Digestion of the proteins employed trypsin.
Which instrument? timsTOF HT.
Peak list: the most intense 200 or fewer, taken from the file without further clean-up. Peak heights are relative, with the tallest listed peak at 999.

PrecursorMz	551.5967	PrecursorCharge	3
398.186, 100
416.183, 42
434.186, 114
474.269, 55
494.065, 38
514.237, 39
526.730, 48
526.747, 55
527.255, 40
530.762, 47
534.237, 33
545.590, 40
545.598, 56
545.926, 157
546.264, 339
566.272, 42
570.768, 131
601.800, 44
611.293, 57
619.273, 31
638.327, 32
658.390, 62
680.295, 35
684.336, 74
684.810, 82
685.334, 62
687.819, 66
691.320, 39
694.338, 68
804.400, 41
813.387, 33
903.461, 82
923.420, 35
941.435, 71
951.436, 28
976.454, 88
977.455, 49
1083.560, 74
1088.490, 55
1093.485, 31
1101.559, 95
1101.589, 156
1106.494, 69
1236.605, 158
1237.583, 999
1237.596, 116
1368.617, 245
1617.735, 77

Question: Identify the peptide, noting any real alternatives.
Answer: QGVMPAQQEHLGN[Deamidated]DK [very likely, 95%]

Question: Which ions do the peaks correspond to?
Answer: 434.186 is y4 | 684.336 is y6 +HL | 813.387 is y7 +E | 941.435 is y8 +Q | 570.768 is y10^2 +AQ | 1237.583 is y11 +P | 1368.617 is y12 +M | 684.810 is y12^2 | 1106.494 is b10 | 416.183 is y4-H2O | 923.420 is y8-H2O | 526.730 is y9-NH3^2 | 398.186 is b4-H2O | 566.272 is b6-H2O | 694.338 is b7-H2O | 951.436 is b9-H2O | 1088.490 is b10-H2O | 687.819 is b13-NH3^2 | 545.590 is prec-H2O^3 | 545.926 is prec-NH3^3 | 691.320 is int. PAQQEH | 685.334 is y6 M+1

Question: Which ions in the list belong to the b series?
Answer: b10.

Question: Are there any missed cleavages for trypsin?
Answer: There are none.

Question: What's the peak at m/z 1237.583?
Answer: The annotation at m/z 1237.583 is y11, which stands for the last 11 residues (PAQQEHLGNDK), charge 1+.